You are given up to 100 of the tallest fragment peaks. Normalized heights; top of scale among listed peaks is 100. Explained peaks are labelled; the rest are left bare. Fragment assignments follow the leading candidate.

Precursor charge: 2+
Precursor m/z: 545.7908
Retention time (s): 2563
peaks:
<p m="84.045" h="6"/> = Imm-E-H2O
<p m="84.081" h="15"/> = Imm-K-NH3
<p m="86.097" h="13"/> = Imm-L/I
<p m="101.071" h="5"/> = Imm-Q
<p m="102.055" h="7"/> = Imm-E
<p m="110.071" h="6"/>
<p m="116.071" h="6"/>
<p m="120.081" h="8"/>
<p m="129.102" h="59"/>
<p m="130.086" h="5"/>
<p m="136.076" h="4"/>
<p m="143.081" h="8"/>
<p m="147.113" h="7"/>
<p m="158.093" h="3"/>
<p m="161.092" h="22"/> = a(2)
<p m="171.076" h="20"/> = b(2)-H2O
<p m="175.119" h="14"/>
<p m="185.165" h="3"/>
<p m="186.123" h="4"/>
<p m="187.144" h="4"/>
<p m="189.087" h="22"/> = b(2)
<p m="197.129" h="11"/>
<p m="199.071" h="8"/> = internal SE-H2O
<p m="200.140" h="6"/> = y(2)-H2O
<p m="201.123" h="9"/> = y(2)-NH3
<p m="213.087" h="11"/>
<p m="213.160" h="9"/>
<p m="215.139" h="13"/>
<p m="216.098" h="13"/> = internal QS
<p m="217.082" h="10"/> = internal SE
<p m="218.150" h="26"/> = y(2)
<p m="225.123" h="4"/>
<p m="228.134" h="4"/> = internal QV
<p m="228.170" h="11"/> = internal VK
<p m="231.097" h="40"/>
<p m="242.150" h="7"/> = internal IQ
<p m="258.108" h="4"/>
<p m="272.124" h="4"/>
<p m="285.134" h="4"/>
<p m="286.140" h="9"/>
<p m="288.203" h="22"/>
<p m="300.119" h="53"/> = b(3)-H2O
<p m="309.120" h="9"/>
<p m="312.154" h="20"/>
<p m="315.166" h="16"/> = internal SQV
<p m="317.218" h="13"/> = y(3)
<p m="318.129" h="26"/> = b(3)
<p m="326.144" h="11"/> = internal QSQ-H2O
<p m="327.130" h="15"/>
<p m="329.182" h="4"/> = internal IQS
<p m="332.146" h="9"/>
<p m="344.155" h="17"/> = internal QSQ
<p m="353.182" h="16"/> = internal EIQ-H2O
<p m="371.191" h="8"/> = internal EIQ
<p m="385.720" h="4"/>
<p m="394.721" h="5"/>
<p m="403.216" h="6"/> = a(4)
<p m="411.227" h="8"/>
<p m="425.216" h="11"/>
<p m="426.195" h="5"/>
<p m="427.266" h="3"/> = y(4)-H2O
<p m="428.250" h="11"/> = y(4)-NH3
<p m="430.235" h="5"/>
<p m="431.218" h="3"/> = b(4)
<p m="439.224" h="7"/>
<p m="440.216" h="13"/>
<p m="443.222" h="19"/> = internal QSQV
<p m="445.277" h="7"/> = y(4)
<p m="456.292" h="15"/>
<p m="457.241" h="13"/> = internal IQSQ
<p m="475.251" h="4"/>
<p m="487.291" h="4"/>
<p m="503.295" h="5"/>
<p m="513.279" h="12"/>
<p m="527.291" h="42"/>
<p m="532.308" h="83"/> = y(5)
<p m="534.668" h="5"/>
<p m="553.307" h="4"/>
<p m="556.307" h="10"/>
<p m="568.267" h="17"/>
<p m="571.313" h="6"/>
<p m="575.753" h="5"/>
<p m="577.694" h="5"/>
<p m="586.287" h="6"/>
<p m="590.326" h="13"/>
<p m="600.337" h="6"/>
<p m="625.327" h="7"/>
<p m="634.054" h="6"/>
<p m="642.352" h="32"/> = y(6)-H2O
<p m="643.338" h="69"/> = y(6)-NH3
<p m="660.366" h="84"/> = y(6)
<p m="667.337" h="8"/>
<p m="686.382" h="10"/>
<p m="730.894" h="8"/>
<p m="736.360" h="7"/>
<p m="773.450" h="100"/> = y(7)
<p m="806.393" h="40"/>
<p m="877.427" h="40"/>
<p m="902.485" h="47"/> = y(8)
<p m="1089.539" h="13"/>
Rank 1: TSEIQSQVKA, probability 0.99
Calculated mass: 1089.5666 Da; Error: +0.4 ppm; Share of listed intensity explained: 56%; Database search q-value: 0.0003; Protein: Apolipoprotein A-II (Apoa2, Q6LD55); Position in protein: 54-63; Specificity: one end was not made by the enzyme; Residues whose order the peaks leave open: T1-S2, K9-A10

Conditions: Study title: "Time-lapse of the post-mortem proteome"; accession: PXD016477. Sample origin: Mus musculus. Experimental condition: strain: CBB6F1; material: mandible (dentary); genotype: wild type; treatment: post-mortem at 21 °C; time: 24 h post-mortem. Enzyme: trypsin. Acquisition was done on Q Exactive.